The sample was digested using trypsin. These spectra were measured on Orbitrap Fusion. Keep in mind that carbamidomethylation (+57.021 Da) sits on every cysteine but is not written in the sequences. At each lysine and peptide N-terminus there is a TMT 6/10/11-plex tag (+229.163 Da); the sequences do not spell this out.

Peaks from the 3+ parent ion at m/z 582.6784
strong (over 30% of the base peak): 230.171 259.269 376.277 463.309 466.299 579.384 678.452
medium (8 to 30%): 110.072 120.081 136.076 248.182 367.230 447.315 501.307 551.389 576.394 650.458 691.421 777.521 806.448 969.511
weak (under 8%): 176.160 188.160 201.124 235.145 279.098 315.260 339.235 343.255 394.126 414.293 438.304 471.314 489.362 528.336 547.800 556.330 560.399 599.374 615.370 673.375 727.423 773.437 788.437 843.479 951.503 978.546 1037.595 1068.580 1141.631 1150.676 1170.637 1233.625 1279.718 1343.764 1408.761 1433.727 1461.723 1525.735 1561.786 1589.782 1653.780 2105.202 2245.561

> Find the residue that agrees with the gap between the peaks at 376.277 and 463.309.
Observed difference: 87.032. Matching residue: serine (S). Residue mass: 87.032.

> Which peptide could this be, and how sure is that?
HVLVVYDDLSK
Posterior probability: 99%
Close rivals: n/a

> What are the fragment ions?
110.072 (imm. H), 136.076 (imm. Y), 201.124 (internal-LS), 230.171 (intact tag), 279.098 (internal-YD), 339.235 (a1), 367.230 (b1), 376.277 (y1), 394.126 (internal-YDD), 438.304 (a2), 463.309 (y2), 466.299 (b2), 551.389 (a3), 576.394 (y3), 579.384 (b3), 650.458 (a4), 678.452 (b4), 691.421 (y4), 777.521 (b5), 788.437 (y5-H2O), 806.448 (y5), 951.503 (y6-H2O), 969.511 (y6), 1037.595 (b7-H2O), 1068.580 (y7), 1170.637 (b8)

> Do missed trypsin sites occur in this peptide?
Zero.

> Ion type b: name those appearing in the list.
b1, b2, b3, b4, b5 and b8.